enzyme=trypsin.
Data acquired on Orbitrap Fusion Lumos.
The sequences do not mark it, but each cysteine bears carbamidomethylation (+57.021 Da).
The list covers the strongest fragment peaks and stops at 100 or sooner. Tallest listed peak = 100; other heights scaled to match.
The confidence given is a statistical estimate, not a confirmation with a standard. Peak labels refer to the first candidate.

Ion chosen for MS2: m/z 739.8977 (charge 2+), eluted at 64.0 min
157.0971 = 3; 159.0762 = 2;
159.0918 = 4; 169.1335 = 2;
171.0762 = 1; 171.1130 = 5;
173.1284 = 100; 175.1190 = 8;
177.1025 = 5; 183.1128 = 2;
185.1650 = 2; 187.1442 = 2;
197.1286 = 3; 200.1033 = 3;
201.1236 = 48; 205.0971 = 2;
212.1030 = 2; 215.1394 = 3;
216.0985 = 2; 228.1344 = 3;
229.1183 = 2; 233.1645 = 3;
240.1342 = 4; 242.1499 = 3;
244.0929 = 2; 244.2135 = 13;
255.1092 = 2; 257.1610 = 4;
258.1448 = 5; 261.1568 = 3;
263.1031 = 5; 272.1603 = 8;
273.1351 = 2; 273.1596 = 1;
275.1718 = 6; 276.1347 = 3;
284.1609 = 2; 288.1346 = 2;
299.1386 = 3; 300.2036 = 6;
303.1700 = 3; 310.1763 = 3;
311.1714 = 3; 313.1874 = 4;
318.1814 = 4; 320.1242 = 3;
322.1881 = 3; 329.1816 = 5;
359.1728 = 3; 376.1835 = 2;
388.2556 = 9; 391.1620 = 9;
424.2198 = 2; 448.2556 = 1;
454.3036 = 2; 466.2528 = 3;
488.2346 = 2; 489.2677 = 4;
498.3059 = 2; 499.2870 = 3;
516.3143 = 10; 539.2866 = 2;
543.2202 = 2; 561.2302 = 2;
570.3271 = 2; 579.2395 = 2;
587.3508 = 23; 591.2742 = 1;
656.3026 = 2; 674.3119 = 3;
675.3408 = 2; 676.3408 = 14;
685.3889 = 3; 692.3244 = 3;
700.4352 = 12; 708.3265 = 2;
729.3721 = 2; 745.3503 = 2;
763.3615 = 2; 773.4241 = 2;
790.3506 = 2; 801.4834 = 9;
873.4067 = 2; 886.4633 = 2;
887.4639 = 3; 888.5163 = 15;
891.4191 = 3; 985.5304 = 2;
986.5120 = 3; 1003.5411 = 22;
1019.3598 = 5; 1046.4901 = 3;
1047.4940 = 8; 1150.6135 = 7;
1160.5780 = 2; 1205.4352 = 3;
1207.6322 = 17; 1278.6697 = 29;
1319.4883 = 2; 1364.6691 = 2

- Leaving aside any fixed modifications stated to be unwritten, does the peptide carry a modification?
  No modification to report.

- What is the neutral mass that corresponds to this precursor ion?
  Mass (neutral) 1477.781 Da, computed as (m/z − 1.00728) × 2.

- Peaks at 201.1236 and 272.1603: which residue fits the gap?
  A difference of 71.0367 is observed; it matches alanine (A), residue mass 71.0371.

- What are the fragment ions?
  - 171.11: int VA
- 173.13: a2
- 177.10: int GF-CO
- 183.11: b2-H2O
- 187.14: int TI-CO
- 197.13: int TI-H2O
- 200.10: int AQ
- 201.12: b2
- 205.10: int GF
- 215.14: int TI
- 228.13: int VAG
- 242.15: int QL
- 257.16: y2-H2O
- 258.14: y2-NH3
- 263.10: int FD
- 272.16: b3
- 275.17: y2
- 276.13: int AGF
- 311.17: b4-H2O
- 313.19: int IAQ
- 320.12: int GFD
- 329.18: b4
- 388.26: y3
- 391.16: int AGFD
- 498.31: y4-H2O
- 499.29: y4-NH3
- 516.31: y4
- 570.33: y5-NH3
- 587.35: y5
- 591.27: b6
- 700.44: y6
- 801.48: y7
- 888.52: y8
- 985.53: y9-H2O
- 986.51: y9-NH3
- 1003.54: y9
- 1150.61: y10
- 1207.63: y11
- 1278.67: y12

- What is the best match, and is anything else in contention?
  TVAGFDSTIAQLQK
Confidence in the match: 99%

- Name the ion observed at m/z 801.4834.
  You are looking at y7 at m/z 801.4834, which corresponds to the last 7 residues (TIAQLQK), charge 1+.